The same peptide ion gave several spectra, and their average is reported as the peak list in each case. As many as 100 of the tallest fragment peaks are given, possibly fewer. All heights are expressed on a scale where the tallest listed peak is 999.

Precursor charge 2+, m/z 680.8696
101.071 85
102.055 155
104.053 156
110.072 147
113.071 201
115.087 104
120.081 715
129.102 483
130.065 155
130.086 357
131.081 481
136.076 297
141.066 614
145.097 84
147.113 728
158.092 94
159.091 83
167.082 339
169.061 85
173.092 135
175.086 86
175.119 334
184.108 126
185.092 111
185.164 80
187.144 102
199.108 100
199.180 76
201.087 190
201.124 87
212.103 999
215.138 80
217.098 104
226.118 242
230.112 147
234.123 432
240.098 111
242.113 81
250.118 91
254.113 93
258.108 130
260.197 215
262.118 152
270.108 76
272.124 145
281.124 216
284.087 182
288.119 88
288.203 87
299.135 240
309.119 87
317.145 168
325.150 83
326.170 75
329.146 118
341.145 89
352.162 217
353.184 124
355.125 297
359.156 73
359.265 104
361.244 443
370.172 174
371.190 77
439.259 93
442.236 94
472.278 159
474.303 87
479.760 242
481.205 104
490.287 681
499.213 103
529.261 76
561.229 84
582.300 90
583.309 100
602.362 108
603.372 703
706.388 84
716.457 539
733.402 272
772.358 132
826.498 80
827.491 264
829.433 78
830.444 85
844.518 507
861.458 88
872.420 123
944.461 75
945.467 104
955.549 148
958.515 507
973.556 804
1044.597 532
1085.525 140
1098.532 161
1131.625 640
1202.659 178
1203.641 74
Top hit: GTASAEQLIETIK
Reliability: 0.99
PTMs: none | Chemical formula: C58H101N15O22 | Intensity explained: 57% | Bond coverage: 11 of 12 | Organism: Escherichia coli | Stretches of unproven order: G1-T2
Labelled peaks: Imm-Q 101.071, Imm-E 102.055, y1-H2O 129.102, y1-NH3 130.086, a2 131.081, b2-H2O 141.066, internal-TA-CO 145.097, y1 147.113, internal-TA 173.092, internal-TI-CO 187.144, internal-AE 201.087, b3-H2O 212.103, internal-TI 215.138, b3 230.112, internal-EQ-H2O 240.098, internal-EQ 258.108, y2 260.197, internal-SAE-H2O 270.108, internal-SAE 288.119, b4-H2O 299.135, b4 317.145, internal-AEQ 329.146, internal-EQL-H2O 353.184, internal-ASAE 359.156, y3 361.244, b5-H2O 370.172, internal-EQL 371.190, internal-AEQL 442.236, y4-H2O 472.278, y4 490.287, b6-H2O 499.213, y5 603.372, y6 716.457, y7-H2O 826.498, y7-NH3 827.491, y7 844.518, y8-H2O 955.549, y8 973.556, y9 1044.597, y10 1131.625, y11 1202.659

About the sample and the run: The sample is from Escherichia coli. Fragmentation was carried out by HCD.